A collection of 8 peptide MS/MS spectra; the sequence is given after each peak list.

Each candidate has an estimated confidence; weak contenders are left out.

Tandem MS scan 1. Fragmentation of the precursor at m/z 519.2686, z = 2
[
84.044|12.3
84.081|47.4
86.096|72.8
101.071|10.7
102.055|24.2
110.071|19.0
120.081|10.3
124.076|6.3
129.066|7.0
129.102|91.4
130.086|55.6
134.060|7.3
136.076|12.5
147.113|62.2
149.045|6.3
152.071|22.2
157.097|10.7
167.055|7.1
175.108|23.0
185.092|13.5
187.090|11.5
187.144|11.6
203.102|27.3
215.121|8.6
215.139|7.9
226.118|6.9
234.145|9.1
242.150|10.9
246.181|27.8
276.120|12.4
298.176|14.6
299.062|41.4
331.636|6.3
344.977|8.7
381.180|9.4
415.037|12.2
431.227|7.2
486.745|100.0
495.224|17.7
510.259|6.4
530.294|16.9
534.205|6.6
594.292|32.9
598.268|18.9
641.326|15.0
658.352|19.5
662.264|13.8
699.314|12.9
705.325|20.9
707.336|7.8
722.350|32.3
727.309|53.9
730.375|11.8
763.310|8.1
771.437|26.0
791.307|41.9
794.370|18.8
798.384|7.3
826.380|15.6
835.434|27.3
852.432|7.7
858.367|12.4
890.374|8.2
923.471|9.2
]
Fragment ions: 84.044: immonium Q-NH3, 84.081: immonium K-NH3, 86.096: immonium L/I, 101.071: immonium Q, 129.102: y1-H2O, 130.086: y1-NH3, 147.113: y1, 175.108: a2, 185.092: b2-H2O, 203.102: b2, 298.176: b3-H2O, 381.180: y3, 431.227: y4-CH4SO, 495.224: y4, 510.259: precursor-H2O 2+, 530.294: y5-CH4SO, 594.292: y5, 658.352: y6-CH4SO, 705.325: y6-NH3, 722.350: y6, 771.437: y7-CH4SO, 835.434: y7
Top hit: TTIQVNSM(ox)K, probability 0.99

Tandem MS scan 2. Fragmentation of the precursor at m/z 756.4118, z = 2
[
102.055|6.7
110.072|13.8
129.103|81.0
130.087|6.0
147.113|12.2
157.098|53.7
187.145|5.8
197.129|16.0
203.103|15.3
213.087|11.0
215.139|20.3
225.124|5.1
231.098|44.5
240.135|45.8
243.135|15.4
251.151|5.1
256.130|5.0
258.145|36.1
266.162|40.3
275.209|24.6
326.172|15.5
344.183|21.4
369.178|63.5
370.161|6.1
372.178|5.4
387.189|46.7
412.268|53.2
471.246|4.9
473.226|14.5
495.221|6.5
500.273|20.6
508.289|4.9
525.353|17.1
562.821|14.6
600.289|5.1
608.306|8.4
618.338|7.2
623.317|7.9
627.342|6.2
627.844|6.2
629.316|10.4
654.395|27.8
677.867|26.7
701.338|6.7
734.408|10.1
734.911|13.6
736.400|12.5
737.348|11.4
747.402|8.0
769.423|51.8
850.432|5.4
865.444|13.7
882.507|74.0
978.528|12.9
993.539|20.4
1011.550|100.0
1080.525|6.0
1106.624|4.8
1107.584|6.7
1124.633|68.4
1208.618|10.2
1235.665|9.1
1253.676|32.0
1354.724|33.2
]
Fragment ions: 102.055: immonium E, 110.072: immonium H, 129.103: y1-H2O, 130.087: y1-NH3, 147.113: y1, 203.103: internal TE-CO, 213.087: internal TE-H2O, 215.139: internal EL-CO, 225.124: internal EL-H2O, 231.098: internal TE, 243.135: internal EL, 251.151: internal IH, 266.162: internal HK, 275.209: y2, 326.172: internal TEL-H2O, 344.183: internal TEL, 372.178: internal ELE, 412.268: y3, 471.246: internal LELD, 473.226: internal TELE, 495.221: internal DEIH, 508.289: internal EIHK, 525.353: y4, 562.821: y9 2+, 618.338: y10-H2O 2+, 627.342: y10 2+, 627.844: y10 2+ M+1, 654.395: y5, 677.867: y11 2+, 769.423: y6, 882.507: y7, 993.539: y8-H2O, 1011.550: y8, 1106.624: y9-H2O, 1124.633: y9, 1235.665: y10-H2O, 1253.676: y10, 1354.724: y11
Top hit: (ac)-ITELELDEIHKK at M+2, probability 0.90

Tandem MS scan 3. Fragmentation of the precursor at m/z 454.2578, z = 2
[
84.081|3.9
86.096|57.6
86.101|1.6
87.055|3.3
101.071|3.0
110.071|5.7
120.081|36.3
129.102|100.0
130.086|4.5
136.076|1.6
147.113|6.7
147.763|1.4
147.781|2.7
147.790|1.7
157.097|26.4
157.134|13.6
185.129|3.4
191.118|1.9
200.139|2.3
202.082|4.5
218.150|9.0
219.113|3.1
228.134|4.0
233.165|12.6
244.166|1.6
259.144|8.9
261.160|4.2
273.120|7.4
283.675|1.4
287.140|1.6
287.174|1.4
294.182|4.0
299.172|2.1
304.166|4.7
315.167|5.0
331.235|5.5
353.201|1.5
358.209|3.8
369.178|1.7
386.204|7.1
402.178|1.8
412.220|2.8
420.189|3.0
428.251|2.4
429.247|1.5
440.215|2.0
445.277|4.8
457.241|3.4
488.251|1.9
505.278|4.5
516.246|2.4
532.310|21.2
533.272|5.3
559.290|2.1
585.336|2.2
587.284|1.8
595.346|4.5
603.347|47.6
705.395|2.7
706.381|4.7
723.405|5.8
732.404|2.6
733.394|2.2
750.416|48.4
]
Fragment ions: 84.081: immonium K-NH3, 86.096: immonium L/I, 87.055: immonium N, 120.081: immonium F, 129.102: y1-H2O, 130.086: y1-NH3, 147.113: y1, 157.134: internal LA-CO, 185.129: internal LA, 191.118: internal FA-CO, 200.139: y2-H2O, 202.082: internal SN, 218.150: y2, 219.113: internal FA, 228.134: internal NL, 273.120: internal ASN, 299.172: internal NLA, 315.167: internal SNL, 331.235: y3, 386.204: internal ASNL, 420.189: internal FASN, 428.251: y4-NH3, 429.247: y4-NH3 M+1, 445.277: y4, 532.310: y5, 585.336: y6-H2O, 603.347: y6, 732.404: y7-H2O, 733.394: y7-NH3, 750.416: y7
Top hit: (ac)-IFASNLAK at M+2, probability 0.90

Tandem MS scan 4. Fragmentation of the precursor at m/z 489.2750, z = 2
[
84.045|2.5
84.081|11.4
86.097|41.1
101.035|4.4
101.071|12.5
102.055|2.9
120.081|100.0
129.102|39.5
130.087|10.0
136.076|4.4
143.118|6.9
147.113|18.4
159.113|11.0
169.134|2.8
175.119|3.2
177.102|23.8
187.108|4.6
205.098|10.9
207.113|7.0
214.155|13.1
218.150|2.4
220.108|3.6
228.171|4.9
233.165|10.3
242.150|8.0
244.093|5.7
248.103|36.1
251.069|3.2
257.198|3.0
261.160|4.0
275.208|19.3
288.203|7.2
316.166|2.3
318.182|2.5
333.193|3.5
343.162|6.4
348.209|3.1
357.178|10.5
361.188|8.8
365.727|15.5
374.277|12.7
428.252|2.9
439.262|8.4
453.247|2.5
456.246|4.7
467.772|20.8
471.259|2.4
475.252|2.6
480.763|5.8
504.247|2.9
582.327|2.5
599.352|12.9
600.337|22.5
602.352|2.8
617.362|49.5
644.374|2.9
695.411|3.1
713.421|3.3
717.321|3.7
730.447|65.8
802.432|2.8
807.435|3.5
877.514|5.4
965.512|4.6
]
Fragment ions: 84.045: immonium Q-NH3, 84.081: immonium K-NH3, 86.097: immonium L/I, 101.071: immonium Q, 120.081: immonium F, 129.102: y1-H2O, 130.087: y1-NH3, 147.113: y1, 214.155: internal LQ-CO, 228.171: internal VK, 233.165: internal FL-CO, 242.150: internal LQ, 244.093: internal QD, 257.198: y2-H2O, 261.160: internal FL, 275.208: y2, 343.162: internal QDV, 357.178: internal LQD, 365.727: y6 2+, 374.277: y3, 439.262: y7 2+, 456.246: internal LQDV, 471.259: internal QDVK, 504.247: internal FLQD, 599.352: y5-H2O, 600.337: y5-NH3, 617.362: y5, 713.421: y6-NH3, 730.447: y6, 877.514: y7
Top hit: (ac)-GFLQDVKK at M+1, probability 0.90

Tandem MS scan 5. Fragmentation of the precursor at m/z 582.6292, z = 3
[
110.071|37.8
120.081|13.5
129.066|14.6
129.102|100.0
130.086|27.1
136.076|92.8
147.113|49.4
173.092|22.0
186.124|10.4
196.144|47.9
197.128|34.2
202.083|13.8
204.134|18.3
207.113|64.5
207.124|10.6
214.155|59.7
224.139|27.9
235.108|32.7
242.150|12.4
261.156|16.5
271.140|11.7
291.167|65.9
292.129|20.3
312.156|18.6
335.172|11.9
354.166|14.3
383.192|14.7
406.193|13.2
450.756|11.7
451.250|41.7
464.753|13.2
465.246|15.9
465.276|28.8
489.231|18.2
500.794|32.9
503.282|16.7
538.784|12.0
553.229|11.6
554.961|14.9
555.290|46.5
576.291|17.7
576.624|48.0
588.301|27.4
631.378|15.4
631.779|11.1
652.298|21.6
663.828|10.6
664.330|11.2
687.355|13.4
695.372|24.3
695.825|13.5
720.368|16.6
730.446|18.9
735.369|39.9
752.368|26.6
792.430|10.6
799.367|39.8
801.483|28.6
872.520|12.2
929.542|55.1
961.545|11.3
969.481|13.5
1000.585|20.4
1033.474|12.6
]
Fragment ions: 110.071: immonium H, 120.081: immonium F, 129.102: y1-H2O, 130.086: y1-NH3, 147.113: y1, 186.124: y2-H2O, 204.134: y2, 214.155: a2, 224.139: b2-H2O, 242.150: b2, 291.167: y3, 406.193: y4, 464.753: b8-H2O 2+, 465.246: b8-NH3 2+, 489.231: y5-CH4SO, 538.784: b9-NH3 2+, 553.229: y5, 576.291: precursor-H2O 3+, 576.624: precursor-NH3 3+, 588.301: y6-CH4SO, 631.779: y11 2+, 652.298: y6, 663.828: y12-CH4SO 2+, 664.330: y12-CH4SO 2+ M+1, 695.372: b6-NH3, 695.825: y12 2+, 720.368: y13-CH4SO 2+, 735.369: y7-CH4SO, 752.368: y13 2+, 792.430: b7-NH3, 799.367: y7, 969.481: y9-CH4SO, 1033.474: y9
Top hit: QILKDNPHFVM(ox)DSGK at M+1, probability 0.99

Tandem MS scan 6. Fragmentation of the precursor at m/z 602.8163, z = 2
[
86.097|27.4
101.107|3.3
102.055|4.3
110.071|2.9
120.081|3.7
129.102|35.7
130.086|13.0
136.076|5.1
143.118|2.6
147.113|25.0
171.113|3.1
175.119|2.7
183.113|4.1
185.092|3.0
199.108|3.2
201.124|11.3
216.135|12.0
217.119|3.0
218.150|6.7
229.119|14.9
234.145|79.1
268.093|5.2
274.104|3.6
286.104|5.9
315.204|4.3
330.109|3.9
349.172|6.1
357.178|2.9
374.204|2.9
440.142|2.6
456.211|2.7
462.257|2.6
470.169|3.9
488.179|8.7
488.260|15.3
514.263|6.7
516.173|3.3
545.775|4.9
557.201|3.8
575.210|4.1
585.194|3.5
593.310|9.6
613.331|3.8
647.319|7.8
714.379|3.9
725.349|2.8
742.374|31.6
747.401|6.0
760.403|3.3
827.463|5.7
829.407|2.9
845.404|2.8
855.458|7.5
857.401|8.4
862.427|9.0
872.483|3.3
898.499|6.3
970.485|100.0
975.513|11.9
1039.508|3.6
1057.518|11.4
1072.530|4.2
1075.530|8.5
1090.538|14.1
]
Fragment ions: 86.097: immonium L/I, 101.107: immonium K, 102.055: immonium E, 129.102: y1-H2O, 130.086: y1-NH3, 147.113: y1, 201.124: a2, 216.135: y2-H2O, 217.119: y2-NH3, 229.119: b2, 234.145: y2, 349.172: y3, 374.204: y6 2+, 462.257: y4, 488.260: y8 2+, 514.263: internal LDRE, 545.775: y9 2+, 593.310: precursor-H2O 2+, 613.331: b5, 714.379: a6, 725.349: b6-NH3, 742.374: b6, 747.401: y6, 827.463: a7, 845.404: y7-NH3, 855.458: b7, 862.427: y7, 970.485: b8, 975.513: y8, 1039.508: b9-H2O, 1057.518: b9, 1072.530: y9-H2O, 1090.538: y9
Top hit: LDLDRELN(deam)SK at M+1, probability 0.99

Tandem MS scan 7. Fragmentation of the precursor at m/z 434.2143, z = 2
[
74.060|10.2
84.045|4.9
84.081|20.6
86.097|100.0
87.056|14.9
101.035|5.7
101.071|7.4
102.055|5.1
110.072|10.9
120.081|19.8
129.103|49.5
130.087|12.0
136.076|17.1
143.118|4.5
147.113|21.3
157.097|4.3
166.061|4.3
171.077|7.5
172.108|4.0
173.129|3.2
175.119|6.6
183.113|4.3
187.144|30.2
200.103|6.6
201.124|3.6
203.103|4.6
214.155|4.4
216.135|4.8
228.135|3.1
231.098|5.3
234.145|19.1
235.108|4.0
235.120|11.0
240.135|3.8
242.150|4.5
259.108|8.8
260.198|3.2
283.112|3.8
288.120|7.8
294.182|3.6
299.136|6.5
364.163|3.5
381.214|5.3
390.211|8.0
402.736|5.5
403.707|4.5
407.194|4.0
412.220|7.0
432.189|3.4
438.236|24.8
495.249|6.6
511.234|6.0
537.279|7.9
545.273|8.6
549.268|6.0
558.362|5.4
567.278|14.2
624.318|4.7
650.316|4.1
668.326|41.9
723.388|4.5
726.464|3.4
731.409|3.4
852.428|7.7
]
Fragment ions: 74.060: immonium T, 84.045: immonium E-H2O, 84.081: immonium K-NH3, 102.055: immonium E, 120.081: immonium F, 129.103: y1-H2O, 130.087: y1-NH3, 147.113: y1, 216.135: y2-H2O, 234.145: y2, 288.120: internal TEG, 381.214: y3, 438.236: y4, 549.268: y5-H2O, 567.278: y5, 650.316: y6-H2O, 668.326: y6
Top hit: (ac)-GVTEGFSK at M+1, probability 0.90

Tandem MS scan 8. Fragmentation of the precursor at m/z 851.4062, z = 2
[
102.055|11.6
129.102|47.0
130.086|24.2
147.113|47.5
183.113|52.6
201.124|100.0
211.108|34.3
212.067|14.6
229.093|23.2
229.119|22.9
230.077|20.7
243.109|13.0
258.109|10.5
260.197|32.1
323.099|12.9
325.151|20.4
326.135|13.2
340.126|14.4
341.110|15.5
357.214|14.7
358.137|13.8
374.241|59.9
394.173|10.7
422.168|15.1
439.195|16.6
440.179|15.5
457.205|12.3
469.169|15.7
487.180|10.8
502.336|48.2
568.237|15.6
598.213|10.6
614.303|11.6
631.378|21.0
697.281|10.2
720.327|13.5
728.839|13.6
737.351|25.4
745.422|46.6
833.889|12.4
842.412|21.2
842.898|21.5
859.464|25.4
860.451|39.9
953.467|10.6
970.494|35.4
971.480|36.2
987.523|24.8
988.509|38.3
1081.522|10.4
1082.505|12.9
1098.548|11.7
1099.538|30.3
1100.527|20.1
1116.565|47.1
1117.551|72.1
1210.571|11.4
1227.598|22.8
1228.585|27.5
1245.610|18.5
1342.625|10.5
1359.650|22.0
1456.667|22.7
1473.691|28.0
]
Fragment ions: 102.055: a1, 129.102: y1-H2O, 130.086: y1-NH3, 147.113: y1, 201.124: a2, 211.108: b2-H2O, 229.093: internal NN, 229.119: b2, 230.077: internal N(deam)N, 243.109: internal NQ, 258.109: internal QE, 260.197: y2, 325.151: b3-H2O, 326.135: b3-NH3, 357.214: y3-NH3, 358.137: internal QN(deam)N, 374.241: y3, 439.195: b4-H2O, 440.179: b4-NH3, 457.205: b4, 487.180: internal EQN(deam)N, 502.336: y4, 568.237: b5-NH3, 614.303: y10-H2O 2+, 631.378: y5, 697.281: b6-NH3, 728.839: y12-NH3 2+, 737.351: y12 2+, 745.422: y6, 842.898: precursor-NH3 2+, 860.451: y7, 970.494: y8-H2O, 971.480: y8-NH3, 988.509: y8, 1099.538: y9-H2O, 1100.527: y9-NH3, 1117.551: y9, 1227.598: y10-H2O, 1228.585: y10-NH3, 1245.610: y10, 1342.625: y11-NH3, 1359.650: y11, 1456.667: y12-NH3, 1473.691: y12
Top hit: EVNNQEQN(deam)NEKNLK, probability 0.90

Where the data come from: The sample comes from Borreliella burgdorferi.